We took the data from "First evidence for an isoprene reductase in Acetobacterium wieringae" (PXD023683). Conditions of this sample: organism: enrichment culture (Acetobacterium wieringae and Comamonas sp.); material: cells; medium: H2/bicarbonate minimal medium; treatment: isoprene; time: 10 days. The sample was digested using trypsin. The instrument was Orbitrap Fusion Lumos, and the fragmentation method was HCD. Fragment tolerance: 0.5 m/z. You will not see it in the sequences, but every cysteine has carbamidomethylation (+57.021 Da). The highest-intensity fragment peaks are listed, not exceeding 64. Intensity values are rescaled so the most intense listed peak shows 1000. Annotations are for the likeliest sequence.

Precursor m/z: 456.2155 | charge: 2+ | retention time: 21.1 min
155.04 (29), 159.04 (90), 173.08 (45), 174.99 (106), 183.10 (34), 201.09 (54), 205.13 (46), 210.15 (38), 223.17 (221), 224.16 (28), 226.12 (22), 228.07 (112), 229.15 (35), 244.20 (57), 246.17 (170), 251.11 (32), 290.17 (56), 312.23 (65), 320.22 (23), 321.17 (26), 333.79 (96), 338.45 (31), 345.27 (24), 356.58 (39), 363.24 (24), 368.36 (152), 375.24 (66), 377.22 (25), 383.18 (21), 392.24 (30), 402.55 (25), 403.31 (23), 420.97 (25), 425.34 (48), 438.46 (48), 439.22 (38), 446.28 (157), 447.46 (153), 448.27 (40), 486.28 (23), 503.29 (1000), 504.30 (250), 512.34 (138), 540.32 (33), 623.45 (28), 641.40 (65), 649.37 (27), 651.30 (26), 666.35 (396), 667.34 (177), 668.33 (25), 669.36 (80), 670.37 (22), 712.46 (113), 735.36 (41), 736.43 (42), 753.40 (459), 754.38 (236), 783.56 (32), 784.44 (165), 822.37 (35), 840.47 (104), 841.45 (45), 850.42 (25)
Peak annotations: 503.29 (y(5)) | 753.40 (y(7)) | 666.35 (y(6)) | 504.30 (y(5) iso1) | 754.38 (y(7) iso1) | 667.34 (y(6) iso1) | 246.17 (b(3) or y(2)) | 446.28 (y(4)) | 368.36 (y(7)-H2O^2) | 228.07 (b(3)-H2O) | 840.47 (y(8)) | 333.79 (y(6)^2) | 159.04 (b(2)) | 375.24 (y(3)) | 841.45 (y(8) iso1) | 736.43 (y(7)-NH3) | 735.36 (y(7)-H2O) | 822.37 (y(8)-H2O) | 377.22 (y(7)^2) | 486.28 (y(5)-NH3)
Sequence: ASSYGAEAR
Chance of being right: 99%
Not ruled out: nothing close
Mods: none
Molecular formula: C37H58N12O15
Intensity explained: 62%
Backbone bonds with an ion: 6 of 8